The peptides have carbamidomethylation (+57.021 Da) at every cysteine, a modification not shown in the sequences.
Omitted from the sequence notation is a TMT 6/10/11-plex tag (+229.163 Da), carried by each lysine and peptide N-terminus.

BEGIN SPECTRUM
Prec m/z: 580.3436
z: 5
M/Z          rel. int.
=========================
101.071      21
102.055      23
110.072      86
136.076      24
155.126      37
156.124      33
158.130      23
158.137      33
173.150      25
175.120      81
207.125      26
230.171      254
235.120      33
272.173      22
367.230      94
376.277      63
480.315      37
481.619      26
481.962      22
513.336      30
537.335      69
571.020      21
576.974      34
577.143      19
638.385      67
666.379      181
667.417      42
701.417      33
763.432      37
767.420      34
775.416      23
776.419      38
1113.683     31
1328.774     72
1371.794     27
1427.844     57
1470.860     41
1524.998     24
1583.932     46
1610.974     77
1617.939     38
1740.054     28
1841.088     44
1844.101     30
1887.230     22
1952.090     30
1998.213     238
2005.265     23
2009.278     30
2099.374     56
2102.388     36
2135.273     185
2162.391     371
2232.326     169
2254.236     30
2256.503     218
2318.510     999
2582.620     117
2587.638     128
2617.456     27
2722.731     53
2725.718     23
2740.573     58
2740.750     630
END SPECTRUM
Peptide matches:
#1 HLGEPHGKGVVSQNKEHK [high, 99%]
PTMs: only the fixed ones
Molecular formula: C117[13C]16H217N33[15N]4O34
Calculated monoisotopic mass: 2896.6807 Da
Error: +0.3 ppm
Bonds covered: 13 of 17
Source protein: Elongin-A (ELOA, Q14241)
Location: 229-246
Species: Homo sapiens
Neutral mass: 2896.682 Da
Order taken from the database: G7-K8, S12-Q13, N14-E16
Fragment assignments: 376.277 -> y1; 513.336 -> y2; 1113.683 -> y5; 1328.774 -> y7; 1427.844 -> y8; 1583.932 -> y10; 1998.213 -> y12; 2135.273 -> y13; 2232.326 -> y14; 367.230 -> b1; 480.315 -> b2; 537.335 -> b3; 666.379 -> b4; 763.432 -> b5; 1371.794 -> b9; 1470.860 -> b10; 638.385 -> a4; 101.071 -> imm(Q); 102.055 -> imm(E); 110.072 -> imm(H); 230.171 -> cleaved tag

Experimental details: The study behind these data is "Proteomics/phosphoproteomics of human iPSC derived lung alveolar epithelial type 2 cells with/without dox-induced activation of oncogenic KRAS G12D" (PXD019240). Taxonomy: Homo sapiens. Sample conditions: strain: iPSC line with NKX2-1 GFP and SFTPC tdTomato reporters; material: iPSC-derived alveolar epithelial type 2 cells; genotype: doxycycline-inducible KRAS G12D in AAVS1; extract: whole proteome; tmt mix: doxycycline vs vehicle. Digest: trypsin. The peptides were measured on Q Exactive HF-X. Fragment m/z values are singly charged equivalents where a charge could be assigned, and as recorded otherwise.